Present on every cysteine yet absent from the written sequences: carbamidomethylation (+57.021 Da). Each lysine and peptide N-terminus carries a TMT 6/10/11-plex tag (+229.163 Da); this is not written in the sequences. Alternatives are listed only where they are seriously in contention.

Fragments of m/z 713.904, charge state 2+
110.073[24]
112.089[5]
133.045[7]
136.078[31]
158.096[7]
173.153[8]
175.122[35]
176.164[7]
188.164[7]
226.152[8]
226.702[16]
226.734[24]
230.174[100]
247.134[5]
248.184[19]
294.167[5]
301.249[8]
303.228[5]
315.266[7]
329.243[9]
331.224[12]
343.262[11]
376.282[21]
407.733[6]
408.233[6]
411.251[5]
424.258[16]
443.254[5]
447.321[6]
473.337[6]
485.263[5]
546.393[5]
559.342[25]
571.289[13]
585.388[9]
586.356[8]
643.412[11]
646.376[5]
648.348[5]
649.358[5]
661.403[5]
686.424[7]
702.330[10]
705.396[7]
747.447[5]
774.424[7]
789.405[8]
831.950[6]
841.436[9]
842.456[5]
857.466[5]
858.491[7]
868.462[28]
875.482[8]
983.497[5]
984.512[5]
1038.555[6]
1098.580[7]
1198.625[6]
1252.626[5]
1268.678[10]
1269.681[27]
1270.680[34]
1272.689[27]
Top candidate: TLDSQTYTLR
How sure: 0.99
Alternatives: none close
Chemical formula: C59[13C]4H104N15[15N]O21
Cleavages seen: 8 of 9
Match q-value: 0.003
Stretches of unproven order: T8-L9
Annotated peaks:
- 112.089: imm. R-17
- 136.078: imm. Y
- 158.096: y1-17
- 175.122: y1
- 230.174: cleaved tag
- 303.228: a1
- 331.224: b1
- 559.342: b3
- 646.376: b4
- 705.396: prec-17^2
- 774.424: b5
- 857.466: b6-18
- 868.462: y7
- 875.482: b6
- 983.497: y8
- 984.512: y8 isotope
- 1038.555: b7

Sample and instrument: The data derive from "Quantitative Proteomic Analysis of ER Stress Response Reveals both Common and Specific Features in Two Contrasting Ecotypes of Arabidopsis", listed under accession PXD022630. Material from Arabidopsis thaliana was analysed. Experimental condition: material: whole seedlings. Digestion protease: trypsin. Which instrument and fragmentation? Q Exactive and HCD.